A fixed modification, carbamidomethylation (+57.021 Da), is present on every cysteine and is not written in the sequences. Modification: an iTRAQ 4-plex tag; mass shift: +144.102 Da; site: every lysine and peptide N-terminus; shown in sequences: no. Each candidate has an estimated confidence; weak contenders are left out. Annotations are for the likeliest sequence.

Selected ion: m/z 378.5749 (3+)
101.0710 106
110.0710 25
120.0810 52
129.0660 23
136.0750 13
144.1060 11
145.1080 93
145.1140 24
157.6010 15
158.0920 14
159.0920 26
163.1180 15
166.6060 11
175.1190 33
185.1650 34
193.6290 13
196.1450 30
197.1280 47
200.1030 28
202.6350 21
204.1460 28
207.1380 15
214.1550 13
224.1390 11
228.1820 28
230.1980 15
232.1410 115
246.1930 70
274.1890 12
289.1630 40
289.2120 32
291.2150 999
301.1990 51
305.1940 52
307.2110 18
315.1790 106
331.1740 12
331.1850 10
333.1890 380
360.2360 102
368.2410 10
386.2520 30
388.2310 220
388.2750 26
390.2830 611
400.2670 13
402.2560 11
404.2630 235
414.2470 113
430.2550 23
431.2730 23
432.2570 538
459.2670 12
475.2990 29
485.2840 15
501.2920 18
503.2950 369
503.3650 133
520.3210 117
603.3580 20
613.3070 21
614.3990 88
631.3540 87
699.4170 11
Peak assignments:
291.2150: y1
390.2830: y2
503.3650: y3
232.1410: b1
333.1890: b2
432.2570: b3
503.2950: b4
631.3540: b5
274.1890: y1-NH3
614.3990: y4-NH3
315.1790: b2-H2O
414.2470: b3-H2O
485.2840: b4-H2O
204.1460: a1
305.1940: a2
404.2630: a3
475.2990: a4
603.3580: a5
200.1030: internal AQ
101.0710: imm Q
145.1080: whole tag
Call: STVAQLVK 0.99
PTMs: only the fixed ones | Chemical formula: C45[13C]6H92N12[15N]2O14 | Mass error: -2.7 ppm

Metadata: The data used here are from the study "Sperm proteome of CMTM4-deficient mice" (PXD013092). Species: Mus musculus. Sample details: material: sperm; itraq mix: Cmtm4 knockout and wild type. For digestion, trypsin was used. The instrument in this experiment was Q Exactive.